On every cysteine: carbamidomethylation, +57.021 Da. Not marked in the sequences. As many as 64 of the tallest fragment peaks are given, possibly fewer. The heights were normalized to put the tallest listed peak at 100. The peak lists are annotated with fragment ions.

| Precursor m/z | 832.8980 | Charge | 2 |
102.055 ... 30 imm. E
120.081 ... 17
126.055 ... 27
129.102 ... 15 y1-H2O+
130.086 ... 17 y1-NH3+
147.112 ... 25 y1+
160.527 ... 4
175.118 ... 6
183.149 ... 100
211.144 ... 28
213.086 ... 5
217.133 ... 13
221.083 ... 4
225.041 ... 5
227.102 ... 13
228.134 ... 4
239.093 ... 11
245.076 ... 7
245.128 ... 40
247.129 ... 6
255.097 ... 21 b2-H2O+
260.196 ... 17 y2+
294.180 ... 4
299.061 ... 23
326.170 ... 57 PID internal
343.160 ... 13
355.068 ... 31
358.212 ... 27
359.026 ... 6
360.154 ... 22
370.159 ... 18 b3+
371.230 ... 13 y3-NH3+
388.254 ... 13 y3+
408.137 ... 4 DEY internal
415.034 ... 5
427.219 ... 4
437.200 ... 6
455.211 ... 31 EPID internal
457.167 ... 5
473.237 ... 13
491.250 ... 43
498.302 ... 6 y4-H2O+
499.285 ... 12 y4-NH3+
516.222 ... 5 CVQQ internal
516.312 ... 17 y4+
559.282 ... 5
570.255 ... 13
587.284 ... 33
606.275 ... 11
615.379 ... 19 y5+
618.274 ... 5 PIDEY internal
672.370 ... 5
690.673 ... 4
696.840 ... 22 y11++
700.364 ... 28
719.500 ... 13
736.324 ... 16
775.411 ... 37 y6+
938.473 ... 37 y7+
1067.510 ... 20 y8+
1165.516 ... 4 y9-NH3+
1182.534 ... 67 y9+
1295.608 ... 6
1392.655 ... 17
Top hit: [Acetyl]-TEPIDEYCVQQLK
Confidence: 99%
Mods: acetylation on the N-terminus; Formula: C72H113N17O26S; Precursor mass error: +3.1 ppm; Intensity explained: 45%; Measured neutral mass: 1663.781 Da; Order taken from the database: T1-E2

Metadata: Taxonomy: Homo sapiens. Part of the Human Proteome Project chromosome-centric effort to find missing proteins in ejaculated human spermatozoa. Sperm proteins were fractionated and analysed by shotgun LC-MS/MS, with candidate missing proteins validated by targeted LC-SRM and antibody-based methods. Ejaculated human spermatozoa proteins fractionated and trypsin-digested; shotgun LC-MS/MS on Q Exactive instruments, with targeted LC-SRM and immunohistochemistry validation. The sample: material: ejaculated spermatozoa. For these spectra the fragmentation method was HCD.